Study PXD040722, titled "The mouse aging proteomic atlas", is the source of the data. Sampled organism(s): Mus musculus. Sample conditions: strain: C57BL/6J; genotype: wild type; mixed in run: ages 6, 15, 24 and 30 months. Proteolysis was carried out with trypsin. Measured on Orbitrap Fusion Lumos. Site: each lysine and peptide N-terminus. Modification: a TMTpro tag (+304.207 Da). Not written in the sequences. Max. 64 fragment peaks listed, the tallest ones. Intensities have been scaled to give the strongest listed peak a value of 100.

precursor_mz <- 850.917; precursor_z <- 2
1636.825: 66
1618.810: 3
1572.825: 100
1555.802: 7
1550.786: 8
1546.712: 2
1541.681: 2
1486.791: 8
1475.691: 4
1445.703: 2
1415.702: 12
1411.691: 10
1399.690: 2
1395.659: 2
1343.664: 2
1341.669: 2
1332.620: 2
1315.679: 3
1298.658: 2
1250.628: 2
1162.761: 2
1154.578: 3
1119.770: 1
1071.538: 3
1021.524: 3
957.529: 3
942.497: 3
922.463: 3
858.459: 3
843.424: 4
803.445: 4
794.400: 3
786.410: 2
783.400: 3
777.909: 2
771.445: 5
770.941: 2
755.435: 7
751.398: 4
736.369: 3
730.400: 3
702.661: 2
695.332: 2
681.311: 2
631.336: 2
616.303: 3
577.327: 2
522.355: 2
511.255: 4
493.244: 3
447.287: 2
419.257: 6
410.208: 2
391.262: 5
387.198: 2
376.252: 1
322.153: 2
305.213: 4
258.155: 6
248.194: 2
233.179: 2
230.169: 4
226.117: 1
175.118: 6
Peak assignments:
- 175.118: y1+
- 258.155: y2-CH4SO+
- 305.213: cleaved tag
- 322.153: y2+
- 387.198: y3-CH4SO+
- 391.262: a1+
- 419.257: b1+
- 616.303: y5-CH4SO+
- 631.336: b3-CH4SO+
- 695.332: b3+
- 730.400: b4-CH4SO+
- 794.400: b4+
- 843.424: y7-CH4SO+
- 858.459: b5-CH4SO+
- 922.463: b5+
- 942.497: y8-CH4SO+
- 957.529: b6-CH4SO+
- 1021.524: b6+
- 1071.538: y9-CH4SO+
- 1250.628: b8+
- 1315.679: b9-CH4SO+
Top hit: NM[Oxidation]EVQVTQEM[Oxidation]R
How sure: high, 90%
Modified residues: oxidation on M2 and oxidation on M10; Formula: C62[13C]7H118N18[15N]2O25S2; Explained intensity: 19%; Backbone bonds with an ion: 8 of 10; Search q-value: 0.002; From protein: C-Jun-amino-terminal kinase-interacting protein 3 (Mapk8ip3, Q9ESN9); Residues: 317-327; Protein's organism: Mus musculus; Neutral mass: 1699.819 Da